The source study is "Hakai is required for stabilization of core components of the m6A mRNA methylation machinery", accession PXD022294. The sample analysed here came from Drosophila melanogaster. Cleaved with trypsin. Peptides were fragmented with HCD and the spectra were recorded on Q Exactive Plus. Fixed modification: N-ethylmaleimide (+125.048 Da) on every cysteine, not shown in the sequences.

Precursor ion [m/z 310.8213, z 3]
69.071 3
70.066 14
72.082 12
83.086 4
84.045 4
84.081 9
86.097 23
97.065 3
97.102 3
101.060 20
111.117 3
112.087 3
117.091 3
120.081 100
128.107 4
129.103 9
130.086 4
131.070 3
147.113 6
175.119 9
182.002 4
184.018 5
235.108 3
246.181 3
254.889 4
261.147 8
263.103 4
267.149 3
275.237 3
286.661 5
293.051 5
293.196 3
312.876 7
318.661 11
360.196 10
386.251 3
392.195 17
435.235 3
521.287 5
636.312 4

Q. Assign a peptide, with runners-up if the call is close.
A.
- FFDAM[+15.9949]KR	confident

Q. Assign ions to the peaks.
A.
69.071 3 ?
70.066 14 ?
72.082 12 ?
83.086 4 ?
84.045 4 ?
84.081 9 K-NH3 immonium
86.097 23 ?
97.065 3 ?
97.102 3 ?
101.060 20 ?
111.117 3 ?
112.087 3 R-NH3 immonium
117.091 3 ?
120.081 100 F immonium
128.107 4 ?
129.103 9 ?
130.086 4 ?
131.070 3 ?
147.113 6 ?
175.119 9 y1
182.002 4 ?
184.018 5 ?
235.108 3 int. FD-CO
246.181 3 ?
254.889 4 ?
261.147 8 y4 2+
263.103 4 int. FD
267.149 3 a2
275.237 3 ?
286.661 5 y5-CH4SO 2+
293.051 5 ?
293.196 3 ?
312.876 7 ?
318.661 11 y5 2+
360.196 10 y6-CH4SO 2+
386.251 3 y3-CH4SO
392.195 17 y6 2+
435.235 3 ?
521.287 5 y4
636.312 4 y5

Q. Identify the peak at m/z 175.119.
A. The ion y1 gives the peak at m/z 175.119; it corresponds to the last residue (R), charge 1+.

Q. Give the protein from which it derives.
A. RNA cytidine acetyltransferase (l(1)G0020, Q9W3C1), residues 866 to 872.